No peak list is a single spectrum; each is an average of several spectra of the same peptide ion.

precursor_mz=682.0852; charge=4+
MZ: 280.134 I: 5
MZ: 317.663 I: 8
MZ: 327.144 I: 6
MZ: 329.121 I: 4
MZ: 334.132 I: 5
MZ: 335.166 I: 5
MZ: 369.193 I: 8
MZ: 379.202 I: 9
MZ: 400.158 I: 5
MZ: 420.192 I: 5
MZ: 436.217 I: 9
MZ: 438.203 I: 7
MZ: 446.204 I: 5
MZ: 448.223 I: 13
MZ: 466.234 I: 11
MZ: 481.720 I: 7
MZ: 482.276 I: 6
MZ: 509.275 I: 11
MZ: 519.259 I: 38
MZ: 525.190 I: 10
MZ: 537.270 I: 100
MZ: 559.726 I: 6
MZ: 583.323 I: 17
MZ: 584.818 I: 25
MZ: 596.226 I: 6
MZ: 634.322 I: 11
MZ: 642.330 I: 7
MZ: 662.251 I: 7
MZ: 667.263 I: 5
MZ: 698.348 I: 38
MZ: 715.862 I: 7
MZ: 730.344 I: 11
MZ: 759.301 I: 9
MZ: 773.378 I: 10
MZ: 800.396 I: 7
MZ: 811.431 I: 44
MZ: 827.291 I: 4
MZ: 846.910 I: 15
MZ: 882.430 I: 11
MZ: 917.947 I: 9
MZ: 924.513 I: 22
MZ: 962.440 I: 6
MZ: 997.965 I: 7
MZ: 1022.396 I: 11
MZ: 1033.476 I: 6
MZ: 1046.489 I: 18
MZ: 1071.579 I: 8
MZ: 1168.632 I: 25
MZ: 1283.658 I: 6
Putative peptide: HAAVSAPPC(cam)AAFDFDPFLLDTLGHR
How sure: 0.99
Formula: C124H181N33O35S
Monoisotopic mass: 2724.3119 Da
Intensity explained: 88%
Bonds covered: 20 of 24
Residues whose order the peaks leave open: H1-A3, G23-R25
Identified fragments: 280.13 (b3); 317.66 (b7++); 329.12 (int. PC(cam)A); 334.13 (int. AFD); 369.19 (y3); 379.20 (b4); 400.16 (int. PC(cam)AA); 446.20 (b9++); 448.22 (b5-H2O); 466.23 (b5); 481.72 (b10++); 482.28 (y4); 509.28 (a6); 519.26 (b6-H2O); 525.19 (int. FDFD); 537.27 (b6); 583.32 (y5); 584.82 (y10++); 634.32 (b7); 642.33 (y11++); 662.25 (int. PC(cam)AAFD); 698.35 (y6); 715.86 (y12++); 730.34 (y19+++); 773.38 (y13++); 811.43 (y7); 846.91 (y14++); 882.43 (y15++); 917.95 (y16++); 924.51 (y8); 962.44 (b10); 997.97 (y17++); 1033.48 (b11); 1046.49 (y18++); 1071.58 (y9); 1168.63 (y10); 1283.66 (y11)

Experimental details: Sample species: Zea mays. The fragmentation method was CID.